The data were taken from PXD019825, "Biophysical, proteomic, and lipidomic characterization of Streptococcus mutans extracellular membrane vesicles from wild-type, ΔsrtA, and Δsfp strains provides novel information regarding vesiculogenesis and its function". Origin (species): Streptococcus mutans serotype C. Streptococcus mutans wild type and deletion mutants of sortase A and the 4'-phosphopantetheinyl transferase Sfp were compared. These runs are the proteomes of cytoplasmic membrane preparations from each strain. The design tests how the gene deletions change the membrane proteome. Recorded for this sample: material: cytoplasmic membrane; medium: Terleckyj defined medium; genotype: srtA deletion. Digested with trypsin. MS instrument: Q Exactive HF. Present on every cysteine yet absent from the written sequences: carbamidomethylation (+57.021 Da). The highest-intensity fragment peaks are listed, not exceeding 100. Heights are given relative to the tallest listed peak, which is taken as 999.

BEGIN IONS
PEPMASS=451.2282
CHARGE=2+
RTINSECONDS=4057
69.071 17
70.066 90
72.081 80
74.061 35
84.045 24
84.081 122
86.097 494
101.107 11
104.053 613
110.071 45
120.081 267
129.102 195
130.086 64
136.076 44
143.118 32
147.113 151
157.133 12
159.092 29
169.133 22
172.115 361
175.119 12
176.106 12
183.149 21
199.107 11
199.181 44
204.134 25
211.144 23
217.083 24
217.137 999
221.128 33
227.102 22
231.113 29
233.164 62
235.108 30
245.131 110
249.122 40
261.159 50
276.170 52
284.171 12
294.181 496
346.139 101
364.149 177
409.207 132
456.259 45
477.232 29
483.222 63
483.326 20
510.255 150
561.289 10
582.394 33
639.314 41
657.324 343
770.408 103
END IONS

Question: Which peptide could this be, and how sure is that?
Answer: MLFTDFK
Estimated probability: 0.99

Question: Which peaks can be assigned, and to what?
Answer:
74.06  imm T
84.08  imm K-NH3
86.10  imm L/I
101.11  imm K
104.05  imm M
120.08  imm F
129.10  y1-H2O
130.09  y1-NH3
147.11  y1
217.08  int. TD
217.14  a2
221.13  int. FT-CO
231.11  int. FT-H2O
233.16  int. LF-CO
245.13  b2
249.12  int. FT
261.16  int. LF
276.17  y2-H2O
294.18  y2
346.14  int. FTD-H2O
364.15  int. FTD
409.21  y3
477.23  int. LFTD
510.26  y4
639.31  y5-H2O
657.32  y5
770.41  y6

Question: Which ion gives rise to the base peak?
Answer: The peak at m/z 217.137 is the ion a2, which here means the first 2 residues (ML), charge 1+, minus CO.

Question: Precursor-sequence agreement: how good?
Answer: Error in ppm: +0.4 (calculated m/z 451.2280).

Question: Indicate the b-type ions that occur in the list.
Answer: b2.